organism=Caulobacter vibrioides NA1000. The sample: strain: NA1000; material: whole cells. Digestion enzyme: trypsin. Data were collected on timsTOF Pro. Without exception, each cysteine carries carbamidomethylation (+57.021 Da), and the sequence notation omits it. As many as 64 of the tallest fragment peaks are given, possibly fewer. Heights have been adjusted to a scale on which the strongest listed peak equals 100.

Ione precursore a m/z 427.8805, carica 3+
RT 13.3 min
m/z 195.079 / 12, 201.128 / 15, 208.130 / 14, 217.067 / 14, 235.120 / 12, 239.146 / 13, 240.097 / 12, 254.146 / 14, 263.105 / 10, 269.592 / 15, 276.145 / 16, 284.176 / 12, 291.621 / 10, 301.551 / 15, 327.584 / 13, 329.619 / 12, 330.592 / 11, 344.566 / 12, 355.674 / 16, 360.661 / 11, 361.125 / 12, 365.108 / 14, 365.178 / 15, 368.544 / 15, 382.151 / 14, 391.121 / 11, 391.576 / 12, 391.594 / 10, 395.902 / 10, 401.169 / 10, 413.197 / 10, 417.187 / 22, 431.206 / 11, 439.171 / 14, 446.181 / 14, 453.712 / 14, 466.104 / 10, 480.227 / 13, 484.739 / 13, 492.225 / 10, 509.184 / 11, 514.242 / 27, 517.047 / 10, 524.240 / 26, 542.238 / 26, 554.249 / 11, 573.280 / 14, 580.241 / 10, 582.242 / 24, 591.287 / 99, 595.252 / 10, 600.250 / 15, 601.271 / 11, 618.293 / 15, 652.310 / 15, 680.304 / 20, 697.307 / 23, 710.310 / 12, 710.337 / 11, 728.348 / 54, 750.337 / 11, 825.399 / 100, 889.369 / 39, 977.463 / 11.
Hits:
* SLNAAPHSGYHK - probable
Mods: none | Calculated monoisotopic mass: 1280.6262 Da | Backbone bonds with an ion: 4 of 11 | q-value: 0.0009 | From protein: FtsZ-localized protein C (fzlC, A0A0H3C3S1) | Organism: Caulobacter vibrioides
Peak identities: [(284.176, "y2"), (355.674, "y6-H2O^2"), (413.197, "y7^2"), (542.238, "internal-PHSGY"), (573.280, "y5-H2O"), (591.287, "y5"), (710.337, "y6-H2O"), (728.348, "y6"), (825.399, "y7")]